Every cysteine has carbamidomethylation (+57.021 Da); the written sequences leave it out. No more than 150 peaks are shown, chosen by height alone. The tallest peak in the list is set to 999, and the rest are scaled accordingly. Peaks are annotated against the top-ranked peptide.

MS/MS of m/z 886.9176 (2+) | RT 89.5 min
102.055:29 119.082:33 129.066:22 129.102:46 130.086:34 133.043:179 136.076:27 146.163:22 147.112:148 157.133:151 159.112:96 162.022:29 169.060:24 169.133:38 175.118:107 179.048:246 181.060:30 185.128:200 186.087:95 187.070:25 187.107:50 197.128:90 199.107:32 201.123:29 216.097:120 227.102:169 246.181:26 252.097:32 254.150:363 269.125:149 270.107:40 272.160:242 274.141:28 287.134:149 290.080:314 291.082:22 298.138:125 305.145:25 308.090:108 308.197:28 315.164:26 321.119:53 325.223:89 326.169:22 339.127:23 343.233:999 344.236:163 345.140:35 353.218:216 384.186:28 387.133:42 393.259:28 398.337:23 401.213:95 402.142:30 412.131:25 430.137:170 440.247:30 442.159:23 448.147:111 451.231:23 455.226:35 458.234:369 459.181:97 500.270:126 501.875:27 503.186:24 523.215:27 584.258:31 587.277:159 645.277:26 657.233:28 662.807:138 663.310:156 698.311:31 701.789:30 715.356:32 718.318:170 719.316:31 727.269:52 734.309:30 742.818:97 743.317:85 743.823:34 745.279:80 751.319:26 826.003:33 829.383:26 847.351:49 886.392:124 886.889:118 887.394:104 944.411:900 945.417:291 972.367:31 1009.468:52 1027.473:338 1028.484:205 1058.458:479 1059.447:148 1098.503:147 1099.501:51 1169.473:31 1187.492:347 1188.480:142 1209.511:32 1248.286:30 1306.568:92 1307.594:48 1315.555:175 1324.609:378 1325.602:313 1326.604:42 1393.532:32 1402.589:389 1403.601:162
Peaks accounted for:
175.118 → y1 +R
401.213 → y3 +PE
458.234 → y4 +G
587.277 → y5 +E
718.318 → y6 +M
847.351 → y7 +E
944.411 → y8 +P
1058.458 → y9 +N
1187.492 → y10 +E
1315.555 → y11 +Q
1402.589 → y12 +S
701.789 → y12++
185.128 → b2 +AL
272.160 → b3 +S
715.356 → b7
287.134 → y2-NH3
384.186 → y3-NH3
1169.473 → y10-H2O
742.818 → y13-NH3++
254.150 → b3-H2O
353.218 → b4-H2O
440.247 → b5-H2O
157.133 → a2
159.112 → internal-SV-CO
169.060 → internal-EG-H2O
187.070 → internal-EG
187.107 → internal-SV
199.107 → internal-PE-CO
201.123 → internal-LS
216.097 → internal-SQ
227.102 → internal-PE
274.141 → internal-SVS
315.164 → internal-VSQ
345.140 → internal-SQE
459.181 → internal-SQEN
102.055 → immonium E
719.316 → y6 isotope
743.317 → y13-NH3++ isotope
743.823 → y13-NH3++ 2nd isotope
945.417 → y8 isotope
1403.601 → y12 isotope
ID: ALSVSQENPEMEGPER
Match confidence: 90%
PTMs: none; Mass error: +9.0 ppm; Intensity explained: 47%; Protein match: Golgi membrane protein 1 (GOLM1, Q8NBJ4); Observed mass: 1771.821 Da; Order not fixed by the main ion series: A1-L2, P14-E15

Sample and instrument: Sample origin: Homo sapiens. The sample: material: colorectal tissue, microdissected cells (FFPE); clinical group: normal mucosa. Ion dissociation was performed by HCD.